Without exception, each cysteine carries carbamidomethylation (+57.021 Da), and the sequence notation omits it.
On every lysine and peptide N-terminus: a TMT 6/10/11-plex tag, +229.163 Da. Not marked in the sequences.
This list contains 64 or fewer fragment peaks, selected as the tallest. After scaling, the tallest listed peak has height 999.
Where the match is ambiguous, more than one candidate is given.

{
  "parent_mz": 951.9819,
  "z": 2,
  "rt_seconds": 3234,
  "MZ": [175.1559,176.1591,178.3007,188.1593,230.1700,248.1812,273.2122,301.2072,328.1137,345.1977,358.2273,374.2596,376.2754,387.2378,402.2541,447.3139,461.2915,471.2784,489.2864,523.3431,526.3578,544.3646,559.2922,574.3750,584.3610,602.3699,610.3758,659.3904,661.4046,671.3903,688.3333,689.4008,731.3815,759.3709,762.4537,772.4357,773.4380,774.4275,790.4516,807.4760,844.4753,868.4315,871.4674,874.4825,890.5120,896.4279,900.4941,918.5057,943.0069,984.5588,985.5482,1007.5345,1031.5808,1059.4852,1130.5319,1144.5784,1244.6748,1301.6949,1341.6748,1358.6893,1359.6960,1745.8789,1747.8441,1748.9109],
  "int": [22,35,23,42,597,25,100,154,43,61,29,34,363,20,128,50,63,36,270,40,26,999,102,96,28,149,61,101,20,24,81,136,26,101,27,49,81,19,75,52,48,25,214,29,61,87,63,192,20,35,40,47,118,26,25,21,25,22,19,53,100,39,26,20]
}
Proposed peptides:
#1 DVDEAHYAYSFK (0.99)
Modifications: only the fixed ones | Calculated monoisotopic mass: 1901.9565 Da | Matched intensity: 30% | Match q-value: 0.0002 | Stretches of unproven order: V2-D3
Peak annotations:
y1 +K	376.2754
y2 +F	523.3431
y3 +S	610.3758
y4 +Y	773.4380
y5 +A	844.4753
y6 +Y	1007.5345
b1 +D	345.1977
b3 +VD	559.2922
b4 +E	688.3333
b5 +A	759.3709
b6 +H	896.4279
b7 +Y	1059.4852
b8 +A	1130.5319
a6	868.4315
tag ion	230.1700
Another precursor seems to contribute: ATSISTQLPDDPAK, 2+, precursor 951.53. Ions: b2 402.2541, y2 447.3139, b3 489.2864, y3 544.3646, b4 602.3699, y4 659.3904, b5 689.4008, b6 790.4516, y6 871.4674, b7 918.5057, y7 984.5588, b11 1358.6893

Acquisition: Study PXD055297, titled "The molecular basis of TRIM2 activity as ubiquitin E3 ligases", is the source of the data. The study's record names Homo sapiens and Mus musculus. Protease for the digest: trypsin. Fragmented using HCD.